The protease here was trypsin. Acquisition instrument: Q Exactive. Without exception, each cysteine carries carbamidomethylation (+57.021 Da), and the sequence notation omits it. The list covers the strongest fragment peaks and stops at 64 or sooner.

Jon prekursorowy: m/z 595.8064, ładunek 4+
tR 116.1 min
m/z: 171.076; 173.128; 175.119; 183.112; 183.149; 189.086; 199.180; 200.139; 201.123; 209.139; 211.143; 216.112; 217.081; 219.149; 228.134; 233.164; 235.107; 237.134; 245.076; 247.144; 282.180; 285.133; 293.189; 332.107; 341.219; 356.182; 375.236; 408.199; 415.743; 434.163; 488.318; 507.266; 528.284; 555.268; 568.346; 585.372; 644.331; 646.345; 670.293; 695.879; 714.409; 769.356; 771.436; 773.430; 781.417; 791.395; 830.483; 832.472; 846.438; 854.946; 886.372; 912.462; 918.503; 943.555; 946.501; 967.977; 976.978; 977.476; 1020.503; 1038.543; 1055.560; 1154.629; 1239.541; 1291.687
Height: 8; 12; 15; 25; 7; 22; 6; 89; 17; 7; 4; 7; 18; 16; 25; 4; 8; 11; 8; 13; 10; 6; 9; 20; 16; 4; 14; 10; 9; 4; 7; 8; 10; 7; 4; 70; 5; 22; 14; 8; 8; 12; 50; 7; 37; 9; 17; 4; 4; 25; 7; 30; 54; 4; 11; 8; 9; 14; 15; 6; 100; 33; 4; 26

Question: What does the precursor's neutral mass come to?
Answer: Using (m/z − 1.00728) × 4, the mass is 2379.196 Da.

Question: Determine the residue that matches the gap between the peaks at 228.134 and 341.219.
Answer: The distance between the peaks is 113.085, which fits the residue mass of leucine or isoleucine (L/I), 113.084.

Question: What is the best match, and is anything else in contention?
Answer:
#1 NLLSEDFGNVHVHFGEPLSIR [99%]

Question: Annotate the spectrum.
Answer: int. LS-CO (173.128); y1 (175.119); int. LS-H2O (183.112); int. PL-CO (183.149); int. SE-CO (189.086); a2 (200.139); int. LS (201.123); int. VH-CO (209.139); int. PL (211.143); int. SE (217.081); b2 (228.134); int. VH (237.134); int. ED (245.076); int. HF (285.133); y5(2+) (293.189); int. SED (332.107); b3 (341.219); y3 (375.236); int. GNVH (408.199); int. DFGN (434.163); y4 (488.318); y9(2+) (528.284); y5-NH3 (568.346); y5 (585.372); y11(2+) (646.345); y12(2+) (695.879); y6 (714.409); y7 (771.436); y14(2+) (781.417); y15-NH3(2+) (846.438); y15(2+) (854.946); y16(2+) (912.462); y8 (918.503); y17-H2O(2+) (967.977); y17(2+) (976.978); y17(2+)+i (977.476); y18(2+) (1020.503); y9-NH3 (1038.543); y9 (1055.560); y10 (1154.629); y11 (1291.687)

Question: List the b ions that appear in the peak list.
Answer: b2 and b3.

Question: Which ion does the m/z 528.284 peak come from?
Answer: The peak at m/z 528.284 is the ion y9(2+), which here means the last 9 residues (HFGEPLSIR), charge 2+.

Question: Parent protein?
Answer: GNPAT (MEDL_4526, A0A8S3Q2U0), residues 306 to 326; the same sequence is also encoded elsewhere (other genes: 1).

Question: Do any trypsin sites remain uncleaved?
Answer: No, none.